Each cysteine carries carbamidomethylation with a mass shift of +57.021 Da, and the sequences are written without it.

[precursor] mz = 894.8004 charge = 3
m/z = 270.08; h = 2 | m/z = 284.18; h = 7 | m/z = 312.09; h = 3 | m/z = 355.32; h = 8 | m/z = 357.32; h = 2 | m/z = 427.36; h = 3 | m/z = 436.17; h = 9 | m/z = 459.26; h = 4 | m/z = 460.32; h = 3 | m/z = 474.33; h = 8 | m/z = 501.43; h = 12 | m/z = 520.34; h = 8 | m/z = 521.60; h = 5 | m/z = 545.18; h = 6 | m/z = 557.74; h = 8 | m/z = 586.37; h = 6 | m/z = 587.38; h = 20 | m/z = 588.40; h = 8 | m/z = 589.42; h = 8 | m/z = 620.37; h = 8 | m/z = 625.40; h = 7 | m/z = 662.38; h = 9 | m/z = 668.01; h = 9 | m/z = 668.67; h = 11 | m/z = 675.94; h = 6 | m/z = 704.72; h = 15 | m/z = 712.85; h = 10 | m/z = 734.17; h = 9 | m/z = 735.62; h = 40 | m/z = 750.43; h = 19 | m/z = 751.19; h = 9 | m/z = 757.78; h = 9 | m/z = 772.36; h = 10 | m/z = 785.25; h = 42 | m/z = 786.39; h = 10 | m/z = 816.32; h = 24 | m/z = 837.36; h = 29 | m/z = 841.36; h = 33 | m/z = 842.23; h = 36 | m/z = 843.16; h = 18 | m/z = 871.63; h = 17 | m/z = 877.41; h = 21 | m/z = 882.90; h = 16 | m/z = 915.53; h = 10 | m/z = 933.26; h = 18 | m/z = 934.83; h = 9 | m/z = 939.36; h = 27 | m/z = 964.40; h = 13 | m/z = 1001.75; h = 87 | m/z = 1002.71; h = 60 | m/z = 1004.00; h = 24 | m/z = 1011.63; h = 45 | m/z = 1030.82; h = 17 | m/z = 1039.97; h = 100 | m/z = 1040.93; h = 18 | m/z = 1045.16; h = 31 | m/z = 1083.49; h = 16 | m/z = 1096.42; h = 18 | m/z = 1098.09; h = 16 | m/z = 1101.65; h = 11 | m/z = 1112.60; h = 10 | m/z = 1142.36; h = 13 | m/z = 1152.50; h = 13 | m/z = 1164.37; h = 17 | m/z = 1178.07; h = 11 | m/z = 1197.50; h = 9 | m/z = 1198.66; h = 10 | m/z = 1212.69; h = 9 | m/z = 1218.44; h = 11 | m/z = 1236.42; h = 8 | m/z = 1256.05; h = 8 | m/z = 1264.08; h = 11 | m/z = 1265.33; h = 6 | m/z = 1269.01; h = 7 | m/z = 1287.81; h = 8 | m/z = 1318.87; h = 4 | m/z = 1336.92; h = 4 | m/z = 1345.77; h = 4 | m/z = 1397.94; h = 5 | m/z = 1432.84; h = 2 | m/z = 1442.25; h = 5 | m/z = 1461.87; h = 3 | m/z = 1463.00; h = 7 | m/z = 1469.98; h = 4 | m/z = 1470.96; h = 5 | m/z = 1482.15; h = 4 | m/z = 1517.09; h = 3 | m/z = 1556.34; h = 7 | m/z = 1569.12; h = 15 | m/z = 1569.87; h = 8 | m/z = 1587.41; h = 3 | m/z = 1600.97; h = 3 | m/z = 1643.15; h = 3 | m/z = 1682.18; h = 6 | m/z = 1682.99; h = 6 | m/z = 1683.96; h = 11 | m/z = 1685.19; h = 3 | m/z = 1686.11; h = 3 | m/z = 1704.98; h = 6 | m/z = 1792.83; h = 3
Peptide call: (+43.01)-IFTSIGEDYDERVLPSITTEILK (high, 85%)
Mods: carbamylation on the N-terminus
Elemental formula: C120H192N28O41
Theoretical neutral mass: 2681.3800 Da
Mass error: -0.2 ppm
Share of listed intensity explained: 37%
From protein: Prohibitin 1 (PHB1, P35232)
Residues: 106-128
Stretches of unproven order: F2-S4, E7-D10, E11-R12, P15-S16, I17-K23
Peak labels: y9 (1001.75), y9 2+ (501.43), y10 2+ (557.74), y13 2+ (750.43), y18 2+ (1039.97), y19 2+ (1096.42), y22 2+ (1264.08), b6 (662.38), b12 2+ (735.62), b13 2+ (785.25), b14 2+ (841.36), b16 2+ (933.26), y3-H2O (355.32), y5-NH3 (586.37), b4-H2O (474.33), b5-H2O or y15-H2O 3+ (587.38), y9 isotope (1002.71)

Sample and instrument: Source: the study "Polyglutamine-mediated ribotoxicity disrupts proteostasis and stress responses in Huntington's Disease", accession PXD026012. Organisms in this study: Homo sapiens and Mus musculus. Protease: trypsin. Expect fragment mass errors of up to 0.5 m/z.